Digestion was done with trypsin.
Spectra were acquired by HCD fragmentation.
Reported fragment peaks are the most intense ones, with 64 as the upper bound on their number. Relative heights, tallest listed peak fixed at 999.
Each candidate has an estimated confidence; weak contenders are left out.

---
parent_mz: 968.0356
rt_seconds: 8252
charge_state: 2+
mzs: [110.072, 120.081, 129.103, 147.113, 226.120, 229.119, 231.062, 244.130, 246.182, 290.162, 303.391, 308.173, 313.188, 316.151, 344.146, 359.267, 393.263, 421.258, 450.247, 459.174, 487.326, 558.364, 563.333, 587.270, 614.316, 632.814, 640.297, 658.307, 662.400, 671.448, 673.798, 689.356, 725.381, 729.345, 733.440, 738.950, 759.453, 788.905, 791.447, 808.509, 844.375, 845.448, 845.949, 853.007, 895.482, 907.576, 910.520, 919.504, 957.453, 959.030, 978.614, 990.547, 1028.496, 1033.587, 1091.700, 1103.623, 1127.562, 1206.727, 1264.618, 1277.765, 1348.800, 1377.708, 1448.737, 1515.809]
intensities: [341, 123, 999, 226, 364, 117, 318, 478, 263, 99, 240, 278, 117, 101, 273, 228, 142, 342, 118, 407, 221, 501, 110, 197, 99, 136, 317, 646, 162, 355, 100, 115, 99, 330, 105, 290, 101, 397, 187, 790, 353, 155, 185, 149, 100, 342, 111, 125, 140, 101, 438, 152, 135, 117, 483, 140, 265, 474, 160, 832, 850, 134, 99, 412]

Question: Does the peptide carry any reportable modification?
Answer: Modifications to report: none.

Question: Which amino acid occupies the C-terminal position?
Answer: K (lysine).

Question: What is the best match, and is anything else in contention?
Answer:
1. DDLDKAADLAVHLAQIVK, probability 0.99

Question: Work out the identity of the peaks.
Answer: 110.072 imm(H), 129.103 y1-H2O+, 147.113 y1+, 229.119 int DL, 231.062 b2+, 244.130 int DK, 246.182 y2+, 308.173 int AVH, 313.188 int LAQ, 316.151 a3+, 344.146 b3+, 359.267 y3+, 421.258 int LAVH, 450.247 int HLAQ, 459.174 b4+, 487.326 y4+, 558.364 y5+, 587.270 b5+, 632.814 b12++, 640.297 b6-H2O+, 658.307 b6+, 671.448 y6+, 689.356 b13++, 729.345 b7+, 738.950 y14++, 788.905 b15++, 808.509 y7+, 844.375 b8+, 845.448 b16++, 845.949 b16++ iso1, 853.007 y16++, 907.576 y8+, 910.520 y17++, 957.453 b9+, 959.030 parent-H2O++, 978.614 y9+, 1028.496 b10+, 1091.700 y10+, 1127.562 b11+, 1206.727 y11+, 1264.618 b12+, 1277.765 y12+, 1348.800 y13+, 1377.708 b13+, 1448.737 b14+

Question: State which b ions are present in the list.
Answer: b2, b3, b4, b5, b6, b7, b8, b9, b10, b11, b12, b13, b14, b15 and b16.

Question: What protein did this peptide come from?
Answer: Succinate--CoA ligase [ADP-forming] subunit beta, mitochondrial (ScsbetaA, Q95U38), residues 417 to 434.

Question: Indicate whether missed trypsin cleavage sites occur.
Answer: No cut occurred after K5, so the count is 1.